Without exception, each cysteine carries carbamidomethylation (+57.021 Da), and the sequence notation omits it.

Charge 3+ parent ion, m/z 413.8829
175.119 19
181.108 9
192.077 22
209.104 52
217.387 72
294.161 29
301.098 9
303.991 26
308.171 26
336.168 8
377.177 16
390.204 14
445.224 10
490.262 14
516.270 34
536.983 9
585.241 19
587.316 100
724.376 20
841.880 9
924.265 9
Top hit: AHVAHHPISDR (0.99)
Precursor error: +0.0 ppm; Share of listed intensity explained: 63%; Bonds covered: 8 of 10; Residues whose order the peaks leave open: A4-H5, S9-D10
Explained peaks:
- y1, 175.12
- a2, 181.11
- b2, 209.10
- y5^2, 294.16
- b3, 308.17
- y3, 377.18
- y10^3, 390.20
- y4, 490.26
- b5, 516.27
- y5, 587.32
- y6, 724.38

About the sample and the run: Source organism: Bos taurus. The sample: material: testes parenchyma. Proteins were proteolysed with trypsin. The measurements used Q Exactive as the mass spectrometer and HCD for fragmentation.